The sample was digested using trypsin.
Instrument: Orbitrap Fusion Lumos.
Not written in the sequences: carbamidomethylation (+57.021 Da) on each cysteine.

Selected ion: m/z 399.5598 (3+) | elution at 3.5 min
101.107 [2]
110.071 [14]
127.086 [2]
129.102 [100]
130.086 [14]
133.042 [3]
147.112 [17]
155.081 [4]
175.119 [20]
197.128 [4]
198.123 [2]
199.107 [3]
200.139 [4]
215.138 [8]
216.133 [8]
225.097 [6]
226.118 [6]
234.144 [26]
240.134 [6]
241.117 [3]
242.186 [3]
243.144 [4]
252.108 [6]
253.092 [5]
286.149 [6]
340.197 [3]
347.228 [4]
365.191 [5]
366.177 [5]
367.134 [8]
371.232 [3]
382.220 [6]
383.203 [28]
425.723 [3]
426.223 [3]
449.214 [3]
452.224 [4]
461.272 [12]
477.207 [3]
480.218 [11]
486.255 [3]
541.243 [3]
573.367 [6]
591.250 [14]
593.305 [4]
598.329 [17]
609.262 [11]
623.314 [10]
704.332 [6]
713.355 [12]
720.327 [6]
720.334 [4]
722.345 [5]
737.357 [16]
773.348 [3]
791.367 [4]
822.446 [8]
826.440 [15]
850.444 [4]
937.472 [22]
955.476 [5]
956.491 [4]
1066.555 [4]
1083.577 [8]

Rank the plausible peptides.
IKELDHNISK (confidence 99%)

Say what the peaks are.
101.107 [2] [imm(K)]
110.071 [14] [imm(H)]
127.086 [2] [?]
129.102 [100] [y1-H2O+]
130.086 [14] [y1-NH3+]
133.042 [3] [?]
147.112 [17] [y1+]
155.081 [4] [?]
175.119 [20] [?]
197.128 [4] [?]
198.123 [2] [?]
199.107 [3] [?]
200.139 [4] [?]
215.138 [8] [?]
216.133 [8] [y2-H2O+]
225.097 [6] [?]
226.118 [6] [?]
234.144 [26] [y2+]
240.134 [6] [?]
241.117 [3] [?]
242.186 [3] [b2+]
243.144 [4] [?]
252.108 [6] [?]
253.092 [5] [?]
286.149 [6] [?]
340.197 [3] [?]
347.228 [4] [y3+]
365.191 [5] [int(HNI)]
366.177 [5] [int(LDH)]
367.134 [8] [int(DHN)]
371.232 [3] [b3+]
382.220 [6] [?]
383.203 [28] [?]
425.723 [3] [b7++]
426.223 [3] [?]
449.214 [3] [?]
452.224 [4] [int(HNIS)]
461.272 [12] [y4+]
477.207 [3] [?]
480.218 [11] [int(LDHN)]
486.255 [3] [int(KELD)]
541.243 [3] [?]
573.367 [6] [?]
591.250 [14] [?]
593.305 [4] [?]
598.329 [17] [y5+]
609.262 [11] [?]
623.314 [10] [?]
704.332 [6] [?]
713.355 [12] [y6+]
720.327 [6] [?]
720.334 [4] [?]
722.345 [5] [?]
737.357 [16] [?]
773.348 [3] [?]
791.367 [4] [?]
822.446 [8] [a7+]
826.440 [15] [y7+]
850.444 [4] [b7+]
937.472 [22] [y8-H2O+]
955.476 [5] [y8+]
956.491 [4] [?]
1066.555 [4] [y9-NH3+]
1083.577 [8] [y9+]

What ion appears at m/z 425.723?
The identity of the m/z 425.723 peak is b7++: the first 7 residues (IKELDHN), charge 2+.

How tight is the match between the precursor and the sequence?
theoretical_mz=399.5593; error=+1.2 ppm.